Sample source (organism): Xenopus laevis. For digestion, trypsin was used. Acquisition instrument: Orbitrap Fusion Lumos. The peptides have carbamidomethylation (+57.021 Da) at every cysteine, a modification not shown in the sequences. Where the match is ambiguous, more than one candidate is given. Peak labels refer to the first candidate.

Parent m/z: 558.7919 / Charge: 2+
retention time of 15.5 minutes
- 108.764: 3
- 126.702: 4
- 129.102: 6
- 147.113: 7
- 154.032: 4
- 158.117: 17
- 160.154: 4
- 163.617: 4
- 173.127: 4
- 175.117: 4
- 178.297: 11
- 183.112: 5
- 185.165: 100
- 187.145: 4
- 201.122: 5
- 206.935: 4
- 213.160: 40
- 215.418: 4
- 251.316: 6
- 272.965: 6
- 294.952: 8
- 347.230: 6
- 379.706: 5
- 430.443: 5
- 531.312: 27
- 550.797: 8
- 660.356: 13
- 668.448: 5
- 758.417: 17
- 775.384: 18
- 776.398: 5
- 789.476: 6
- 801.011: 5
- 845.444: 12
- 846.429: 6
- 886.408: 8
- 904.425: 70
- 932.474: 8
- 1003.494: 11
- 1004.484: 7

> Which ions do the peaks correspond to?
y1-H2O 129.102
y1 147.113
int(SI-CO) 173.127
int(SI-H2O) 183.112
a2 185.165
int(SI) 201.122
b2 213.160
y3 347.230
y5 531.312
y6 660.356
y7 775.384
y8-H2O 886.408
y8 904.425
y9 1003.494

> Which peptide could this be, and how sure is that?
LVEDEPSSIK, 0.99

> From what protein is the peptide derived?
Marker of proliferation Ki-67 S homeolog (mki67.S, Q08BU2), residues 119 to 128 (other genes whose proteins hold it: 2).

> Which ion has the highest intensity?
The m/z 185.165 peak is a2, meaning the first 2 residues (LV), charge 1+, minus CO.

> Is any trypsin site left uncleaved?
Missed cleavages: none.